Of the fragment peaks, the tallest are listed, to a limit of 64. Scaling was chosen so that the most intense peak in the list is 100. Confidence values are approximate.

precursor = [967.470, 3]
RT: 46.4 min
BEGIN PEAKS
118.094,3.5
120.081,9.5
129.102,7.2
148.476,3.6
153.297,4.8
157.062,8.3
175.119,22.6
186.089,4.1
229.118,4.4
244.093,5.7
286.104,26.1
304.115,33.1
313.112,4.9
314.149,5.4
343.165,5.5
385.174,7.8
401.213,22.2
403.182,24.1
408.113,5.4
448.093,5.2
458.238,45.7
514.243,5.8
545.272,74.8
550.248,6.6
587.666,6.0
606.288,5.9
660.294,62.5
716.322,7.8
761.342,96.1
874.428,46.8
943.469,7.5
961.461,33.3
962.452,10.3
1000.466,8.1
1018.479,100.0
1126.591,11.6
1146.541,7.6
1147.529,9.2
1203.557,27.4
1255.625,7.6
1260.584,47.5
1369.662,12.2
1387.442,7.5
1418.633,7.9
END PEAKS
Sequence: ERN(deam)DLNKRVQDLSAGGQGSLTDSGPER
Estimated confidence: 35%
Next best: ERNDLN(deam)KRVQDLSAGGQGSLTDSGPER (confidence 35%); ERNDLNKRVQ(deam)DLSAGGQGSLTDSGPER (confidence 20%)
The doubt is over which residue is modified.
Protein match: Alpha-taxilin (TXLNA, P40222)
Residues: 477-503
Precursor neutral mass: 2899.388 Da
Peak annotations (top candidate): 175.119: y1 | 401.213: y3 | 458.238: y4 | 545.272: y5 | 660.294: y6 | 761.342: y7 | 874.428: y8 | 961.461: y9 | 1018.479: y10 | 1146.541: y11 | 1203.557: y12 | 1260.584: y13 | 1418.633: y15 | 1126.591: b9 | 1369.662: b11 | 1000.466: y10-H2O | 186.089: int(GQ) | 229.118: int(DL) | 244.093: int(QD) | 286.104: int(TDS-H2O) | 304.115: int(TDS) | 314.149: int(AGGQ)

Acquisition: This sample is of Homo sapiens origin. Fragmented by HCD.